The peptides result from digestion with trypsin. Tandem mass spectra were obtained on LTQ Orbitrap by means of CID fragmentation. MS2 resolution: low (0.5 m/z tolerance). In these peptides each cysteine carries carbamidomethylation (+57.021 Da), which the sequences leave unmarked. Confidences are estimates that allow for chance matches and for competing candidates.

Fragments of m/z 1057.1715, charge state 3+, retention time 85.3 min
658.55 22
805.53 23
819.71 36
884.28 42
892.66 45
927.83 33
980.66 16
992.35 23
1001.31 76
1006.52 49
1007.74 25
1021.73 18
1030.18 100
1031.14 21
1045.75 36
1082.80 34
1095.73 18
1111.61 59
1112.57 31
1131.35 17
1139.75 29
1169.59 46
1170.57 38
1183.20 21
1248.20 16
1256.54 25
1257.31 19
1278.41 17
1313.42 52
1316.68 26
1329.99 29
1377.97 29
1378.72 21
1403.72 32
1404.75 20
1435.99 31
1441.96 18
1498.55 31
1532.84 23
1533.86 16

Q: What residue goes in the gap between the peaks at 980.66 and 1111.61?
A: With a residue mass of 131.04, methionine (M) matches the gap of 130.95.

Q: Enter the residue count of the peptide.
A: 27 residues in total.

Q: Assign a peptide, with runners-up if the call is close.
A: GNKPDFHLAMPTEQAESFYNSFLEQLR (prob. 0.99)

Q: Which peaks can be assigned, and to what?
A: 658.55: y5 | 805.53: y6 | 892.66: y7 | 1006.52: y8 | 1169.59: y9 | 1316.68: y10 | 1403.72: y11 | 1532.84: y12 | 1030.18: y17(2+) | 1095.73: y18(2+) | 1131.35: y19(2+) | 1329.99: y22(2+) | 1435.99: y24(2+) | 980.66: b9 | 1111.61: b10 | 819.71: b15(2+) | 884.28: b16(2+) | 927.83: b17(2+) | 1001.31: b18(2+) | 1082.80: b19(2+) | 1139.75: b20(2+) | 1183.20: b21(2+) | 1313.42: b23(2+) | 1441.96: b25(2+) | 1498.55: b26(2+) | 1256.54: b22(2+) or y21(2+) | 1112.57: b10+i | 1170.57: y9+i | 1404.75: y11+i | 1533.86: y12+i